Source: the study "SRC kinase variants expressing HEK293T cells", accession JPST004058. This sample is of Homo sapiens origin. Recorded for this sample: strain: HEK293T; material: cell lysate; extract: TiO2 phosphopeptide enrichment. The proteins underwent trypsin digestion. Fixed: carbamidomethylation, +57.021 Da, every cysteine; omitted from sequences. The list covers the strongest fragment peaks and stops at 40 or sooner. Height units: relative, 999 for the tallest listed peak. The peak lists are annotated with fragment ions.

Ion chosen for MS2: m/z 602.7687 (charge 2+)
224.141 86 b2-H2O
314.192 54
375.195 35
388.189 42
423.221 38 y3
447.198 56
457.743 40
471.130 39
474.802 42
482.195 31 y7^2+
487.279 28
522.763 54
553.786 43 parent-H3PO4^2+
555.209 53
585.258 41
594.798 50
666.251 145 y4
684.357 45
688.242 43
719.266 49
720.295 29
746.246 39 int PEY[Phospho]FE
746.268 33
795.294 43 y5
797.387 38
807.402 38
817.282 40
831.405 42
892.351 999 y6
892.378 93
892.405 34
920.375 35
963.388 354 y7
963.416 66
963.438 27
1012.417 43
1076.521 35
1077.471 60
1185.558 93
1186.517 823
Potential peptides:
1. QIAPEY[Phospho]FEK: 0.99
Molecular formula: C53H78N11O19P; Theoretical neutral mass: 1203.5213 Da; Precursor mass error: +1.3 ppm; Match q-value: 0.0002